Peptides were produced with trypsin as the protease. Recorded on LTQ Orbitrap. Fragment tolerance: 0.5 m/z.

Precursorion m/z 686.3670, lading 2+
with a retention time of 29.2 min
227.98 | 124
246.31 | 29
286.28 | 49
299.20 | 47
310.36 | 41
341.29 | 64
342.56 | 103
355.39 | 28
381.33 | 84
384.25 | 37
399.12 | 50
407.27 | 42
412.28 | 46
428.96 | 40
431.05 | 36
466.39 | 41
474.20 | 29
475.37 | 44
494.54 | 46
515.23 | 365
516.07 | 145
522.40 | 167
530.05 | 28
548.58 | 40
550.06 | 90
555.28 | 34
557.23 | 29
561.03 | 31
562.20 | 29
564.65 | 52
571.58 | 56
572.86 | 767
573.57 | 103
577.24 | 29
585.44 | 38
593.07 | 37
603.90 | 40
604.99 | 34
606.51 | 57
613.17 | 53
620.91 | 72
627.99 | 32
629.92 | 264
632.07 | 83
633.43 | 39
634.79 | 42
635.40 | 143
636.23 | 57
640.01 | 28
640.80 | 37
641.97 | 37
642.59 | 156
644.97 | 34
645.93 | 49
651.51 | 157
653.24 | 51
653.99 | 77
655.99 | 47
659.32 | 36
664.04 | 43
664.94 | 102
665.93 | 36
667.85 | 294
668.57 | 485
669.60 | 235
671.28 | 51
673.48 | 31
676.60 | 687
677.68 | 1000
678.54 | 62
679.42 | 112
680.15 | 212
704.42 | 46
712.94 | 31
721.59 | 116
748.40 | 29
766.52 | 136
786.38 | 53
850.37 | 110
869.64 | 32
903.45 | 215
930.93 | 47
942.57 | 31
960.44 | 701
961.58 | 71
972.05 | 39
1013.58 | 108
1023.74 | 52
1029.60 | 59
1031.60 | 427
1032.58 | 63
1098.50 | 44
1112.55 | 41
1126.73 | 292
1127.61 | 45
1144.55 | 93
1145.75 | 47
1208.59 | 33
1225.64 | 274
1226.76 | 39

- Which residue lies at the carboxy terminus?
  K = lysine.

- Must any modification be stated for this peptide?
  None to report.

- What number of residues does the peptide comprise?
  Number of residues: 12.

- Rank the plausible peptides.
  #1 INLAGHDEYIVK (near certain)

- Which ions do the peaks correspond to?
  227.98 b2; 246.31 y2; 412.28 b4; 522.40 y4; 572.86 y10++; 606.51 b6; 629.92 y11++; 633.43 y5-H2O; 651.51 y5; 677.68 p-H2O++; 704.42 b7-NH3; 721.59 b7; 748.40 y6-H2O; 766.52 y6; 850.37 b8; 903.45 y7; 942.57 y8-H2O; 960.44 y8; 961.58 y8 isotope; 1013.58 b9; 1031.60 y9; 1032.58 y9 isotope; 1126.73 b10 or y10-H2O; 1144.55 y10; 1208.59 b11-NH3; 1225.64 b11; 1226.76 b11 isotope

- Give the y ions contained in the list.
  y2, y4, y5, y6, y7, y8, y9, y10 and y11.